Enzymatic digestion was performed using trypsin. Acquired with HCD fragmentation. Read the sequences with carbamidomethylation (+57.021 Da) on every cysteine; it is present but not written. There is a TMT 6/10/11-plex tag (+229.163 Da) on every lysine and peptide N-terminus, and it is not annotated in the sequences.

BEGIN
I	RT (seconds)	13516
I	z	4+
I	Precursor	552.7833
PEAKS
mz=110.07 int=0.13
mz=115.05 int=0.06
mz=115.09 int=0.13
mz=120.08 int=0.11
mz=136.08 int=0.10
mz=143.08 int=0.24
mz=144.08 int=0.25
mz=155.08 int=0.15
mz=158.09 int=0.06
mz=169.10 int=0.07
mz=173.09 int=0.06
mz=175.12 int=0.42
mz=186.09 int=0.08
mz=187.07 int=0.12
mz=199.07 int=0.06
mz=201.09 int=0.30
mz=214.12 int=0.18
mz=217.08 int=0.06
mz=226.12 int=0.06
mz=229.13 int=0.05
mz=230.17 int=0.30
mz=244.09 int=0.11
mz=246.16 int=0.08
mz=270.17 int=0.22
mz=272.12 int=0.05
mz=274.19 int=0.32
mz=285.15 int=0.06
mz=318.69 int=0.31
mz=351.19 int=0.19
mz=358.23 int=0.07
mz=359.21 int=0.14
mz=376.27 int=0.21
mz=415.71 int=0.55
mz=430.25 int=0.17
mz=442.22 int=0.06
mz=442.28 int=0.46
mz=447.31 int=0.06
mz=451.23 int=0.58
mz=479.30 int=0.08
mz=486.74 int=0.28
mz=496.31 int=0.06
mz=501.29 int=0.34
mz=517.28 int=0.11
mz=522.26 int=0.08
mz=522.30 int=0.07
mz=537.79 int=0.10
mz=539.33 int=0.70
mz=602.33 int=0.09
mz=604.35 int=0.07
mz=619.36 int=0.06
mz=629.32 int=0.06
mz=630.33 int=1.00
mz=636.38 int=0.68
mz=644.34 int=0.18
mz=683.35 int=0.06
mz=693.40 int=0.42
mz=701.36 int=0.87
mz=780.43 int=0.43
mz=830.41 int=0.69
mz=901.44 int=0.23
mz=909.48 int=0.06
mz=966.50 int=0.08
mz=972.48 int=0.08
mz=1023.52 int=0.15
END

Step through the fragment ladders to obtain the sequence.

For the precursor at m/z 552.7833 in charge state 4+, the neutral mass is 2207.104 Da.

y ions in order from the C-terminus, measured from water plus a proton (19.018):
y1 175.12: +156.10 = R
y2 246.16: +71.04 = A
y4 442.28: +196.12 = a gap, perhaps P + V
y5 539.33: +97.05 = P
y6 636.38: +97.05 = P
y7 693.40: +57.02 = G
y8 780.43: +87.03 = S
y9 909.48: +129.05 = E
y10 966.50: +57.02 = G
y11 1023.52: +57.02 = G
How far from the last y ion to MH+? 1184.59 = a stretch of undetermined residues

Take a proton (1.007) as the start and read the b series from the N-terminus:
b1 359.21: +358.20 = E with the terminal +229.16
b2 430.25: +71.04 = A
b3 501.29: +71.04 = A
b4 630.33: +129.04 = E
b5 701.36: +71.03 = A
b6 830.41: +129.05 = E
b7 901.44: +71.03 = A
b8 972.48: +71.04 = A

Between the cleavages of b 972.48 and y 1023.52, by the precursor mass: 213.12 = a gap, perhaps G + R, or N + V

That gives EAAEAEAA[213.12 Da]GGESGPP[196.12 Da]AR; these steps do not settle the rest.

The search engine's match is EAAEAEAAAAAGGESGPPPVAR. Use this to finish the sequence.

AAA weighs 213.111, for the gap of 213.12.
PV weighs 196.121, for the gap of 196.12.
Peptide mass: 2207.102 Da (calculated).

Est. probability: 0.99
Ion assignments:
int. GG: 115.05
int. AA-CO: 115.09
int. AA: 143.08
int. GP: 155.08
y(1)-NH3: 158.09
int. AE-CO: 173.09
y(1): 175.12
int. AGG: 186.09
int. GE: 187.07
int. ES-H2O: 199.07
int. AE: 201.09
int. AAA: 214.12
int. ES: 217.08
y(2)-NH3: 229.13
cleaved tag: 230.17
int. GGE: 244.09
y(2): 246.16
y(5)^2+: 270.17
int. AAE: 272.12
int. AAAA: 285.15
y(6)^2+: 318.69
b(1): 359.21
b(2): 430.25
y(4): 442.28
b(3): 501.29
y(5)-NH3: 522.30
y(5): 539.33
a(4): 602.33
y(6)-NH3: 619.36
b(4): 630.33
y(6): 636.38
b(5)-H2O: 683.35
y(7): 693.40
b(5): 701.36
y(8): 780.43
b(6): 830.41
b(7): 901.44
y(9): 909.48
y(10): 966.50
b(8): 972.48
y(11): 1023.52